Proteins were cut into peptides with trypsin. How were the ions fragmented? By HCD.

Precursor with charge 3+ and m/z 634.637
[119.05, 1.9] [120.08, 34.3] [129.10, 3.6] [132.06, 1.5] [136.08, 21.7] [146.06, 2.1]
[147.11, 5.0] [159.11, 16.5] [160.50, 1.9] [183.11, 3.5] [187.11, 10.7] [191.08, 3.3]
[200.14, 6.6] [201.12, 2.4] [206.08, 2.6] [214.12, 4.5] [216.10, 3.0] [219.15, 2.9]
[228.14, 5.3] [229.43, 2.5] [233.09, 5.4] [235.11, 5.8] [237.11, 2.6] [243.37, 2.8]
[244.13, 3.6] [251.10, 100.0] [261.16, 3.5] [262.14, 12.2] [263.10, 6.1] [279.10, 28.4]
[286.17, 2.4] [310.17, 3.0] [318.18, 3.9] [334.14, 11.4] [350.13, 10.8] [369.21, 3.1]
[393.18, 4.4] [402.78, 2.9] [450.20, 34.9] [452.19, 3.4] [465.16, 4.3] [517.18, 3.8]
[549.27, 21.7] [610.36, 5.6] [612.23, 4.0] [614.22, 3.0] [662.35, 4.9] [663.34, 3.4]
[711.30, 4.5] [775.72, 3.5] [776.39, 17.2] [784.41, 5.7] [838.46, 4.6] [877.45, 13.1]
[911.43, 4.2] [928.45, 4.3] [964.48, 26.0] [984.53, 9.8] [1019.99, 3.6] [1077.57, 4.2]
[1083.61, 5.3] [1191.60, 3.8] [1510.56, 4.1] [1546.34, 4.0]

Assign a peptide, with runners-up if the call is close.
DYADFVNLSTNLVGMDK [99%]

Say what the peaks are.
{"251.10": "a2", "450.20": "y4", "120.08": "immonium F", "279.10": "b2", "964.48": "y9", "136.08": "immonium Y", "549.27": "y5", "776.39": "y7", "877.45": "y8", "262.14": "y2", "334.14": "int. ADF", "350.13": "b3", "200.14": "int. NL-CO", "263.10": "int. DF", "235.11": "int. YA", "228.14": "int. NL", "147.11": "y1", "662.35": "y6", "214.12": "int. VN", "711.30": "b6", "393.18": "y3", "465.16": "b4", "1077.57": "y10", "612.23": "b5", "1191.60": "y11", "129.10": "y1-H2O", "244.13": "y2-H2O", "183.11": "int. LS-H2O", "216.10": "int. TN", "201.12": "int. LS"}

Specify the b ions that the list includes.
b2, b3, b4, b5 and b6.

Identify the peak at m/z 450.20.
m/z 450.20 = y4; the last 4 residues (GMDK), charge 1+.

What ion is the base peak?
Ion a2 is the peak at m/z 251.10: the first 2 residues (DY), charge 1+, minus CO.

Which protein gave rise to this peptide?
Conserved oligomeric Golgi complex subunit 2 (COG2, Q14746), residues 67 to 83.